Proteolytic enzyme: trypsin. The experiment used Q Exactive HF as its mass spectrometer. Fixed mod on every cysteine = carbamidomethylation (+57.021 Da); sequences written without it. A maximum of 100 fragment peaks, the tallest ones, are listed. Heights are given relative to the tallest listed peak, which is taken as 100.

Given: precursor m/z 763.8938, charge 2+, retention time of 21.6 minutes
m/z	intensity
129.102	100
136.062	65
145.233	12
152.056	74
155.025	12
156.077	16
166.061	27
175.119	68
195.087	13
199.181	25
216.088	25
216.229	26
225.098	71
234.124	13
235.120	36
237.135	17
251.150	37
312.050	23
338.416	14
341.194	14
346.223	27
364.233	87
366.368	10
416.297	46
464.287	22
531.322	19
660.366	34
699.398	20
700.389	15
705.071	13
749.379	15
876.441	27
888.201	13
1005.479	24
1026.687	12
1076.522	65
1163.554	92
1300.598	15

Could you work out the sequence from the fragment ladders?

Precursor m/z 763.8938, charge 2+, neutral mass 1525.773 Da.

y series from the C-terminal end, starting value H2O + H+ (19.018):
y1 175.119: +156.101 = R
y3 416.297: +241.178 = a gap (could be K + L/I, in either order)
y4 531.322: +115.025 = D
y5 660.366: +129.044 = E
y7 876.441: +216.075 = a gap (could be D + T, or E + S, in either order)
y8 1005.479: +129.038 = E
y9 1076.522: +71.043 = A
y10 1163.554: +87.032 = S
y11 1300.598: +137.044 = H
End of the y ladder to MH+: 226.18 = tentatively L/I + L/I

Combined: {226.18}HSAE{216.075}ED{241.178}R. These steps give only the mass of each gap.

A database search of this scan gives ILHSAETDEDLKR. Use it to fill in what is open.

The gap of 226.18 is IL, calculated 226.168.
The gap of 216.075 is TD, calculated 216.075.
The gap of 241.178 is LK, calculated 241.179.
Its calculated mass is 1525.774 Da, and the precursor gives 1525.773.

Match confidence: almost certain, 99%
Assigned peaks:
1163.554  y10
364.233  b3
225.098  internal-HS
175.119  y1
1076.522  y9
416.297  y3
251.150  internal-LH
660.366  y5
346.223  b3-H2O
876.441  y7
199.181  a2
1005.479  y8
531.322  y4
1300.598  y11